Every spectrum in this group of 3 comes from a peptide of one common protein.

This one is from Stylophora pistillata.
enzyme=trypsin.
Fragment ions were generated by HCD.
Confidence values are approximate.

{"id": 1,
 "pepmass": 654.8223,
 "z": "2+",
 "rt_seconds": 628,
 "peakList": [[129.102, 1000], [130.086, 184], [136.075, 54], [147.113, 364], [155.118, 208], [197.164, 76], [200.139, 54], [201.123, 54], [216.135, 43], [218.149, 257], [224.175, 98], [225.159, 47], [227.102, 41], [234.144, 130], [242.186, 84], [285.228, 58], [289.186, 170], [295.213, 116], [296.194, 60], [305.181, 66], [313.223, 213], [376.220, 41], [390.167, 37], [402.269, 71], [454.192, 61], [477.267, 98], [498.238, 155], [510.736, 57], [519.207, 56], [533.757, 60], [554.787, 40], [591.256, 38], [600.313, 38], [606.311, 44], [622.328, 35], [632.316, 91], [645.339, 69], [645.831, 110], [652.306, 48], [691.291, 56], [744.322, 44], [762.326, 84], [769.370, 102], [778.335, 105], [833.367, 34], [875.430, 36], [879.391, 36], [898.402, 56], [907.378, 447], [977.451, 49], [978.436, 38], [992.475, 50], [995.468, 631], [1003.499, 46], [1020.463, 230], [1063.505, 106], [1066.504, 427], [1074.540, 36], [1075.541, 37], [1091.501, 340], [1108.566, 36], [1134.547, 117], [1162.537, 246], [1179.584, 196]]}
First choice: AEREYEEIAAK
Assignment confidence: 0.99
Labelled peaks: 147.113 [y1], 218.149 [y2], 289.186 [y3], 402.269 [y4], 1108.566 [y9], 554.787 [y9^2+], 778.335 [b6], 907.378 [b7], 454.192 [b7^2+], 1020.463 [b8], 510.736 [b8^2+], 1091.501 [b9], 1162.537 [b10], 129.102 [y1-H2O], 130.086 [y1-NH3], 200.139 [y2-H2O], 201.123 [y2-NH3], 1063.505 [a9], 1134.547 [a10], 136.075 [Imm-Y]
Probable co-eluting peptide: KLAPEYETAASK, charge 2, m/z 654.35; its peaks: 234.144 [y2], 242.186 [b2], 305.181 [y3], 313.223 [b3], 376.220 [y4], 477.267 [y5], 606.311 [y6], 769.370 [y7], 995.468 [y9], 1066.504 [y10], 1074.540 [b10], 1179.584 [y11]

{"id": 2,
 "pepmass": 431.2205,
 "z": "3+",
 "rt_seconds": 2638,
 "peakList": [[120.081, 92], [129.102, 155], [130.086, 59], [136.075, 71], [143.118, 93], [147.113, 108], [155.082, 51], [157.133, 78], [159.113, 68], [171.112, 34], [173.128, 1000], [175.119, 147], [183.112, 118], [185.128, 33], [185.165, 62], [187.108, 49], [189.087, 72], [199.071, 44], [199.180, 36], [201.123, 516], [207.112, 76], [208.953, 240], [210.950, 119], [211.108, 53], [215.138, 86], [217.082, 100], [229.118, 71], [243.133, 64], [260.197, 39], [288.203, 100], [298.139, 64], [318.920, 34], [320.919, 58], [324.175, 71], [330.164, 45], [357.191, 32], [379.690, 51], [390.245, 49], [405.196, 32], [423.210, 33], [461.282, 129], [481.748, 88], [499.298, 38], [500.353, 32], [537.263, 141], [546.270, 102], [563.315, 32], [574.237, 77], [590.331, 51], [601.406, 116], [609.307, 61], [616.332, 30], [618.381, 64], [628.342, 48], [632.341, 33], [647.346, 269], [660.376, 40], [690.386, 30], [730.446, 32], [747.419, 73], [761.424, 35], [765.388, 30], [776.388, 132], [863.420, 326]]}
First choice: SLEVSEGEASKR
Assignment confidence: 0.99
Labelled peaks: 175.119 [y1], 390.245 [y3], 461.282 [y4], 590.331 [y5], 647.346 [y6], 324.175 [y6^2+], 776.388 [y7], 863.420 [y8], 481.748 [y9^2+], 546.270 [y10^2+], 201.123 [b2], 330.164 [b3], 379.690 [y7-H2O^2+], 423.210 [y8-H2O^2+], 537.263 [y10-H2O^2+], 183.112 [b2-H2O], 173.128 [a2], 159.113 [internal-VS-CO], 187.108 [internal-VS], 189.087 [internal-SE-CO], 199.071 [internal-SE-H2O], 211.108 [internal-EV-H2O], 215.138 [internal-LE-CO], 217.082 [internal-SE], 229.118 [internal-EV], 243.133 [internal-LE]

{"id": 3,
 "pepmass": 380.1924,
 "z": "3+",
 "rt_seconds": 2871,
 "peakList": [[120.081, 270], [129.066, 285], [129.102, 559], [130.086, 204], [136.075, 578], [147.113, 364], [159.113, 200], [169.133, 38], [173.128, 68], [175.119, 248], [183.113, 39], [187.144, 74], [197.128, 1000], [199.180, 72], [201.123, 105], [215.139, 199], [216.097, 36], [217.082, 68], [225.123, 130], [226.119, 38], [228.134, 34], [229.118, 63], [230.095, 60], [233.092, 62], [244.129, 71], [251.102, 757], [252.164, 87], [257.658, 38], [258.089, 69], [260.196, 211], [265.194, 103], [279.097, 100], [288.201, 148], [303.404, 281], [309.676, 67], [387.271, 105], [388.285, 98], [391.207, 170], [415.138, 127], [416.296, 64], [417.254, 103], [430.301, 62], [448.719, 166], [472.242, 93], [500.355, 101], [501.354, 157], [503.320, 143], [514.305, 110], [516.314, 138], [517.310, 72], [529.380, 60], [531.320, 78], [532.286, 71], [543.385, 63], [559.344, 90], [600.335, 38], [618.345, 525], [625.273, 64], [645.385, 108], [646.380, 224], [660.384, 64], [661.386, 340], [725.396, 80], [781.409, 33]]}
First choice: EIDYDDKIK
Assignment confidence: 0.99
Labelled peaks: 147.113 [y1], 260.196 [y2], 503.320 [y4], 252.164 [y4^2+], 618.345 [y5], 309.676 [y5^2+], 781.409 [y6], 391.207 [y6^2+], 448.719 [y7^2+], 129.102 [y1-H2O], 130.086 [y1-NH3], 600.335 [y5-H2O], 225.123 [b2-H2O], 215.139 [a2], 472.242 [internal-DDKI], 136.075 [Imm-Y]

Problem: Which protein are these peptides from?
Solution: Tropomyosin isoforms a/b/d/f (lev-11, A0A2B4T0Y9).

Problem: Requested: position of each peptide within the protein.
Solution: AEREYEEIAAK (116-126), SLEVSEGEASKR (164-175), EIDYDDKIK (176-184).

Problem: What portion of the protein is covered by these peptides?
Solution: They cover 13% of the protein, 32 of its 242 residues.